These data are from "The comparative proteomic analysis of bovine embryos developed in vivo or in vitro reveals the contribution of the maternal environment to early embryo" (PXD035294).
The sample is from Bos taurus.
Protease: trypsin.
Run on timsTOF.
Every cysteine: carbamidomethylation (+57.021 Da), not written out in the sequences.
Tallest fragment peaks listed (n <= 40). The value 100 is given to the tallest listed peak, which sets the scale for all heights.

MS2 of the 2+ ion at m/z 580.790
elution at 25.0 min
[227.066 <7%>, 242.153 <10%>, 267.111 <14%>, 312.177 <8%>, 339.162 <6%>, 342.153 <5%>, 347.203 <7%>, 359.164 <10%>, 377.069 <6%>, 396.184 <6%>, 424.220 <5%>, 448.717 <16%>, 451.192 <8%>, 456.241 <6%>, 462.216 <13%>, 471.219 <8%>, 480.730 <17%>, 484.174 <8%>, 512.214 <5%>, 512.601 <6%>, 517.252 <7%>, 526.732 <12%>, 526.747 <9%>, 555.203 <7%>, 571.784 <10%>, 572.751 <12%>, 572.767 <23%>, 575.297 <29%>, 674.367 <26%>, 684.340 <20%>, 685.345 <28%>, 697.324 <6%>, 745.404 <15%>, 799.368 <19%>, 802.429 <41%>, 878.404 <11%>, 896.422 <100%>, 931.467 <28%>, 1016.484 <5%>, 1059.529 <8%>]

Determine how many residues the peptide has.
Its length is 12 residues.

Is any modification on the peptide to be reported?
No modification to report.

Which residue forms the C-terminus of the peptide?
K, lysine.

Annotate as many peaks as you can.
462.216: y4; 575.297: y5; 674.367: y6; 745.404: y7; 802.429: y8; 931.467: y9; 1059.529: y11; 571.784: parent-18^2

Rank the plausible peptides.
1. TGAEGAVLDEAK (confidence 99%)

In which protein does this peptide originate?
Kinesin family member 5A (KIF5A, A0A3Q1MWH8), residues 242 to 253; number of other genes with the same peptide: 2.

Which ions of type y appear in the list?
y4, y5, y6, y7, y8, y9 and y11.

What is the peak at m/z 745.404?
The peak at m/z 745.404 is the ion y7, which here means the last 7 residues (AVLDEAK), charge 1+.